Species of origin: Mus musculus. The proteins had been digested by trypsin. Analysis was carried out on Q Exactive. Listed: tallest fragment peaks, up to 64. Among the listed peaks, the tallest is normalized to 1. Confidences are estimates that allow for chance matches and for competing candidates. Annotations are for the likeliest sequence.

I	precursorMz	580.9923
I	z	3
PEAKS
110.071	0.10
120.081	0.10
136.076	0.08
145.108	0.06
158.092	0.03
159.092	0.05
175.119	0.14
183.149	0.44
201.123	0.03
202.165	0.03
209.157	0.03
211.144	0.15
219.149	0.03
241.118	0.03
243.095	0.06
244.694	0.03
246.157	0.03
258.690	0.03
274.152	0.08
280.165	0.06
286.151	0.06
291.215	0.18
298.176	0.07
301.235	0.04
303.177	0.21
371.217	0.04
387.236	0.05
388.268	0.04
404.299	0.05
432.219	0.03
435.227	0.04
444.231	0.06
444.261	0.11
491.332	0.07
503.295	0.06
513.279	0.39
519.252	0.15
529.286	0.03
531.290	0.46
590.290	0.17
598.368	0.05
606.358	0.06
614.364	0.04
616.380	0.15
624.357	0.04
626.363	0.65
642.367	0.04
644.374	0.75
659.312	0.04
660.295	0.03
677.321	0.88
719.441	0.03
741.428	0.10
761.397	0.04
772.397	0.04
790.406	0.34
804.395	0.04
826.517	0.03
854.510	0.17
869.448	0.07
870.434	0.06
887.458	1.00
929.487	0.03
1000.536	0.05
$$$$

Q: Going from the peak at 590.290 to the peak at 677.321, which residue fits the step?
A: The separation is 87.031, consistent with serine (S) at residue mass 87.032.

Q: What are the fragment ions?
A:
m/z 175.119: y1 +R
m/z 303.177: y2 +Q
m/z 432.219: y3 +E
m/z 519.252: y4 +S
m/z 590.290: y5 +A
m/z 677.321: y6 +S
m/z 790.406: y7 +L
m/z 887.458: y8 +P
m/z 444.231: y8 2+
m/z 1000.536: y9 +L
m/z 274.152: b1 +(+144.10)-E
m/z 387.236: b2 +L
m/z 444.261: b3 +G
m/z 531.290: b4 +S
m/z 644.374: b5 +L
m/z 741.428: b6 +P
m/z 854.510: b7 +L
m/z 158.092: y1-NH3
m/z 286.151: y2-NH3
m/z 659.312: y6-H2O
m/z 660.295: y6-NH3
m/z 772.397: y7-H2O
m/z 869.448: y8-H2O
m/z 870.434: y8-NH3
m/z 435.227: y8-H2O 2+
m/z 513.279: b4-H2O
m/z 626.363: b5-H2O
m/z 246.157: a1
m/z 503.295: a4
m/z 616.380: a5
m/z 826.517: a7
m/z 183.149: internal LP-CO
m/z 201.123: internal SL
m/z 211.144: internal LP
m/z 280.165: internal SLP-H2O
m/z 298.176: internal SLP
m/z 145.108: cleaved tag

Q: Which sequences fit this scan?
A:
- (+144.10)-ELGSLPLPLSASEQR 99%

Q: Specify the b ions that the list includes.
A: b1, b2, b3, b4, b5, b6 and b7.